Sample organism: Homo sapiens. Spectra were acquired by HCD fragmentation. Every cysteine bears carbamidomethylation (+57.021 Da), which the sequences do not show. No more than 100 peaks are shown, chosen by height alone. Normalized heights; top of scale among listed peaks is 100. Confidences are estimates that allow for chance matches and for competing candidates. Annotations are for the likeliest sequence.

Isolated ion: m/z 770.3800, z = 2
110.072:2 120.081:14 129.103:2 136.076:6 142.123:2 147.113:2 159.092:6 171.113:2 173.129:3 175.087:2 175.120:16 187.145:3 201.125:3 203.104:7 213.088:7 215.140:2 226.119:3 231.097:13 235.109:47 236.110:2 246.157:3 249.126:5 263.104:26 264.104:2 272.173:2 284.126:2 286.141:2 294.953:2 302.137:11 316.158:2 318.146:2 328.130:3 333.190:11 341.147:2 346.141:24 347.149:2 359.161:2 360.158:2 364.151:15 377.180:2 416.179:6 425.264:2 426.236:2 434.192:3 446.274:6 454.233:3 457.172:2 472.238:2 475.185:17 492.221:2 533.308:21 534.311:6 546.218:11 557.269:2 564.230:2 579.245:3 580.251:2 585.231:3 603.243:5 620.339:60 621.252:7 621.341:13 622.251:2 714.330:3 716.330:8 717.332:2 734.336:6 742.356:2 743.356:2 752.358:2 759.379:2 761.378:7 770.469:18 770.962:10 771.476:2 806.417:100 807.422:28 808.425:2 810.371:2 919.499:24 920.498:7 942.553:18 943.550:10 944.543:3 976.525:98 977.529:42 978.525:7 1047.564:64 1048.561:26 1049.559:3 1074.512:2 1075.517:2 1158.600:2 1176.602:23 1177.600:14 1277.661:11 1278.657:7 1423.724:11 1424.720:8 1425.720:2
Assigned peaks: 175.120 y(1), 246.157 y(2), 333.190 y(3), 446.274 y(4), 533.308 y(5), 620.339 y(6), 806.417 y(7), 919.499 y(8), 976.525 y(9), 1047.564 y(10), 1176.602 y(11), 1277.661 y(12), 263.104 b(2), 364.151 b(3), 564.230 b(5), 621.252 b(6), 734.336 b(7), 316.158 y(3)-NH3, 1158.600 y(11)-H2O, 346.141 b(3)-H2O, 475.185 b(4)-H2O, 546.218 b(5)-H2O, 603.243 b(6)-H2O, 716.330 b(7)-H2O, 235.109 a(2), 761.378 precursor-H2O++, 171.113 int GL, 173.129 int SL-CO, 201.125 int SL, 203.104 int TE-CO, 213.088 int TE-H2O, 231.097 int TE, 249.126 int FT, 284.126 int TEA-H2O, 302.137 int TEA, 120.081 F immonium, 159.092 W immonium, 236.110 a(2) isotope, 264.104 b(2) isotope, 534.311 y(5) isotope, 621.341 y(6) isotope, 622.251 b(6) isotope, 717.332 b(7)-H2O isotope, 807.422 y(7) isotope, 808.425 y(7) 2nd isotope, 920.498 y(8) isotope, 977.529 y(9) isotope, 978.525 y(9) 2nd isotope, 1048.561 y(10) isotope, 1049.559 y(10) 2nd isotope, 1177.600 y(11) isotope, 1278.657 y(12) isotope
Best candidate: DFTEAGLWSSLSAR
How sure: near certain
Monoisotopic mass: 1538.7365 Da
Precursor mass error: +5.8 ppm
Matched intensity: 83%
Protein: F-box/LRR-repeat protein 16 (FBXL16, Q8N461)
Species: Homo sapiens